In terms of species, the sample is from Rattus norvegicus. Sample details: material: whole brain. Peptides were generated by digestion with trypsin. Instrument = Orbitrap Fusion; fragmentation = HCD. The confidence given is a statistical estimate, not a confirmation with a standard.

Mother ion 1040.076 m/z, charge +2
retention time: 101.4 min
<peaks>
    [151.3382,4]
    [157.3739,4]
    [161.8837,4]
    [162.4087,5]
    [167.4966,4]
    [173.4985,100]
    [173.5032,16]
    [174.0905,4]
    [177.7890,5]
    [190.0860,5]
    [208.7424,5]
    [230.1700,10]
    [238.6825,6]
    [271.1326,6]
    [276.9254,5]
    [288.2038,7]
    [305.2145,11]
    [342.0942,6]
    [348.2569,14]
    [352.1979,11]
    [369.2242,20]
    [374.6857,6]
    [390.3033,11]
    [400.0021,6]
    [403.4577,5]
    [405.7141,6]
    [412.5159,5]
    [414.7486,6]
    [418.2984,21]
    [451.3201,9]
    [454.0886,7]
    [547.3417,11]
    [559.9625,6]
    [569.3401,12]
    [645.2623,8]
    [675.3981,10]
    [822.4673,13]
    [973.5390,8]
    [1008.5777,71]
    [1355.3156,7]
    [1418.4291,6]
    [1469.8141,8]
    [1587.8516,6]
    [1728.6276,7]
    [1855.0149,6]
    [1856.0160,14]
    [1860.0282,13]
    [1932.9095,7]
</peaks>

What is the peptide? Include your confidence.
[+304.2071]-LEQFVSILM[+15.9949]ESIPPR
Match probability: 99%

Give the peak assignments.
tag ion 305.2145
y3-NH3+ 352.1979
y3+ 369.2242
a1+ 390.3033
b1+ 418.2984
b2+ 547.3417
y5+ 569.3401
b3+ 675.3981
b4+ 822.4673

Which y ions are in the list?
y3 and y5.

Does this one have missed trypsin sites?
None present.

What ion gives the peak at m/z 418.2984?
For m/z 418.2984, the assignment is b1+: the first residue (L), charge 1+.